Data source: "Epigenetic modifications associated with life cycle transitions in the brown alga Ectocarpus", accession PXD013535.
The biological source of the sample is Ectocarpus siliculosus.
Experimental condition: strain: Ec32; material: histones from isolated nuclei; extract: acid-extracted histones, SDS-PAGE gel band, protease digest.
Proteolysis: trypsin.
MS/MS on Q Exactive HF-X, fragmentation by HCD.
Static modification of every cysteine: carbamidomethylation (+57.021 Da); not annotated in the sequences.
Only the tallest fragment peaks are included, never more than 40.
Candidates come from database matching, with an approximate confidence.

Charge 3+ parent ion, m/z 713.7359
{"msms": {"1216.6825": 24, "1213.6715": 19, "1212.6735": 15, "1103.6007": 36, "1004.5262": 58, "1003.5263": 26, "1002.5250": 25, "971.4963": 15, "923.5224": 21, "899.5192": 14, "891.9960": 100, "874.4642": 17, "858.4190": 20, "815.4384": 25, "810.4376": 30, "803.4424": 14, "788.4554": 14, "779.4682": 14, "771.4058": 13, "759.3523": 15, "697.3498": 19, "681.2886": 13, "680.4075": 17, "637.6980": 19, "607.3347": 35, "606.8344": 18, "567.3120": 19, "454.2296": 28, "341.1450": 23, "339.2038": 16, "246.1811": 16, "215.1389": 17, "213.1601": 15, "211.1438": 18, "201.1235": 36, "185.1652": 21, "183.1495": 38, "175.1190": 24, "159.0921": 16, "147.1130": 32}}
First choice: DLKPENLLLVSEKDDALVK (confident, 99%)
Mods: none | Calculated monoisotopic mass: 2138.1835 Da | Intensity explained: 55% | Cleavages seen: 10 of 18 | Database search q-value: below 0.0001 | Protein's organism: Ectocarpus siliculosus | Neutral mass: 2138.186 Da
Fragment annotation:
y1 147.11
internal LV-CO 185.17
a2 201.12
internal LV 213.16
y2 246.18
b3-H2O 339.20
internal PEN 341.15
internal PENL 454.23
internal PENLL 567.31
y17^3 637.70
b6 697.35
y7 788.46
b7 810.44
y16^2 892.00
b8 923.52
y9 1004.53
y10 1103.60
y11 1216.68